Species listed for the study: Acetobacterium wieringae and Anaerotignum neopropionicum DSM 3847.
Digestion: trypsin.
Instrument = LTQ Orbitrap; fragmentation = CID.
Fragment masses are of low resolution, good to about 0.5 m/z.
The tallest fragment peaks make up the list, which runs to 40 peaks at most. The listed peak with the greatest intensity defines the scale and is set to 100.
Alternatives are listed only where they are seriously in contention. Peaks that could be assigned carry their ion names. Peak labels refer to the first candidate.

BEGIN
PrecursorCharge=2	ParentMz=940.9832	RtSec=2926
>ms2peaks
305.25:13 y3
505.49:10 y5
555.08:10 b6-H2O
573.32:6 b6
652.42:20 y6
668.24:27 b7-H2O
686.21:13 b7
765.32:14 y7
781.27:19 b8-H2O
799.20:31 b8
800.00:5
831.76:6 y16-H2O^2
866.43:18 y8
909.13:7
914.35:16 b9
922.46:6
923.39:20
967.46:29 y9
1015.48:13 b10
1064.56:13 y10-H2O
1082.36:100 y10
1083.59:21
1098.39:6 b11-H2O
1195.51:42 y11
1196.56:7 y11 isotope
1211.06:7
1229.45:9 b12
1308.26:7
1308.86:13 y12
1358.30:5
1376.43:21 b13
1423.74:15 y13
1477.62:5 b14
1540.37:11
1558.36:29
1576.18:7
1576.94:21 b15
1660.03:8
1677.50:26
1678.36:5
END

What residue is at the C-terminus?
Lysine [K].

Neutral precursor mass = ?
By the relation M = (m/z − 1.00728) × 2, M is 1879.952 Da.

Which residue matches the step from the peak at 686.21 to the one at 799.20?
That is a gap of 112.99, so it matches leucine or isoleucine (L/I) (residue mass 113.08).

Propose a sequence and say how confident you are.
SLADADLIDTTLM[Oxidation]TVTGK, 0.99

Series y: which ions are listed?
y3, y5, y6, y7, y8, y9, y10, y11, y12 and y13.